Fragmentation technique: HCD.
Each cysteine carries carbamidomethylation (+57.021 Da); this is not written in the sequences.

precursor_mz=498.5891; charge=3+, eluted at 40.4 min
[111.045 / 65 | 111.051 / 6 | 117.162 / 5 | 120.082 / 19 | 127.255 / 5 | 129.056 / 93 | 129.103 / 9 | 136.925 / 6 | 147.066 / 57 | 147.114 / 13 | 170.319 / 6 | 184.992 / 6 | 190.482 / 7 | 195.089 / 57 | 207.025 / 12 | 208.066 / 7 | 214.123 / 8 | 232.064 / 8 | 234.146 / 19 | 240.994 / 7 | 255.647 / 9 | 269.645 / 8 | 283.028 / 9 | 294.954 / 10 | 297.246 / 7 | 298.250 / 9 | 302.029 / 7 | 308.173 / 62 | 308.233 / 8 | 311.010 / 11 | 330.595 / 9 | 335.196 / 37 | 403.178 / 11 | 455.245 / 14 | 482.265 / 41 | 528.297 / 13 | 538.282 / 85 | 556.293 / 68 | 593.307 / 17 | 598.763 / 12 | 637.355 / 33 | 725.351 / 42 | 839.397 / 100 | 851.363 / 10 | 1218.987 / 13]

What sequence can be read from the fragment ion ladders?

Neutral precursor mass: 1492.745 Da, from m/z 498.5891 at charge 3+.

Start at 19.018 (water plus a proton) and follow the y series from the C-terminus:
y1 147.114: +128.096 = K
y2 234.146: +87.032 = S
y3 335.196: +101.050 = T
y4 482.265: +147.069 = F
y6 725.351: +243.086 = tentatively D + Q, or E + N, or G + W, order unknown
y7 839.397: +114.046 = N
Delta (MH+ - last y): 654.36 = a gap, not read here

b series, read from the N-terminus, beginning at a proton (1.007):
b2 195.089: +194.082 = tentatively G + H, order unknown
b3 308.173: +113.084 = L/I
b4 455.245: +147.072 = F
b5 556.293: +101.048 = T

Between the cleavages of b 556.293 and y 839.397, by the precursor mass: 99.07 = V

Together the steps give [gap 194.082]LFTVN[gap 243.086]FTSK, with each open stretch written as its mass. Any L could be I.

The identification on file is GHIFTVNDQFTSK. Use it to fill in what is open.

GH weighs 194.080, for the gap of 194.082.
DQ weighs 243.086, for the gap of 243.086.
The peptide's calculated mass is 1492.731 Da.

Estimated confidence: near certain
Annotated peaks:
147.114: y1
234.146: y2
335.196: y3
482.265: y4
725.351: y6
839.397: y7
195.089: b2
308.173: b3
455.245: b4
556.293: b5
129.103: y1-H2O
538.282: b5-H2O
269.645: b5-H2O^2
637.355: b6-H2O
528.297: a5
120.082: Imm-F